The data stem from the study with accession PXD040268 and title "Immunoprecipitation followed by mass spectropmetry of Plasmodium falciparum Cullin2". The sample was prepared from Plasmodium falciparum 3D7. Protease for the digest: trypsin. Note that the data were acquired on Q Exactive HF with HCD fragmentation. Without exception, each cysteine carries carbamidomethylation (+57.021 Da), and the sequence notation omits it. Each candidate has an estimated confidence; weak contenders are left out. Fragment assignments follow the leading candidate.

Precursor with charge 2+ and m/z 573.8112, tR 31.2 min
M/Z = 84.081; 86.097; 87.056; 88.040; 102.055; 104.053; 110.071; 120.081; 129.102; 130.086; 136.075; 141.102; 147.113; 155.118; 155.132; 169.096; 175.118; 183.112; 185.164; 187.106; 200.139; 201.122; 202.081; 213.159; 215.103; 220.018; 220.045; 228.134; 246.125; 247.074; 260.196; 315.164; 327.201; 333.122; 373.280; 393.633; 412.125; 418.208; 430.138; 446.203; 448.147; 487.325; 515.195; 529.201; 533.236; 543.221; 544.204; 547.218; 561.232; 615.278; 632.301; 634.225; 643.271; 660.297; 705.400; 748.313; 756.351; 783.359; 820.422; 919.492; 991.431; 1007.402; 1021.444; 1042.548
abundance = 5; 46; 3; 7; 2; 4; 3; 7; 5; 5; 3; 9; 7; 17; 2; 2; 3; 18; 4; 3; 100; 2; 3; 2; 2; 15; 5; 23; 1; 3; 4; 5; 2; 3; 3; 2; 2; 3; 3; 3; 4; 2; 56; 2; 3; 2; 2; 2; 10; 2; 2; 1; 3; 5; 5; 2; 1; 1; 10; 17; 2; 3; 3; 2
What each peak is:
y1 +K: 147.113
y2 +I: 260.196
y3 +L: 373.280
y4 +N: 487.325
y6 +MS: 705.400
y7 +D: 820.422
y8 +V: 919.492
b2 +NI: 228.134
b3 +V: 327.201
b6 +DMS: 660.297
y1-H2O: 129.102
y1-NH3: 130.086
b6-NH3: 643.271
a1: 87.056
a2: 200.139
internal IV-CO: 185.164
internal VD-CO: 187.106
internal SN: 202.081
internal IV: 213.159
internal VD: 215.103
internal DM: 247.074
internal SNL: 315.164
internal MSN: 333.122
internal MSNL: 446.203
internal DMSN: 448.147
imm K-NH3: 84.081
imm L/I: 86.097
imm D: 88.040
imm M: 104.053
Candidates:
1. NIVDMSNLIK (confidence 0.99)
Modified residues: none
Calculated mass: 1145.6114 Da
Backbone bonds with an ion: 7 of 9
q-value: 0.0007
From protein: Ubiquitin-like protein, putative (PF3D7_0922100, Q8I2T2)
Position in protein: 699-708
Neutral mass: 1145.608 Da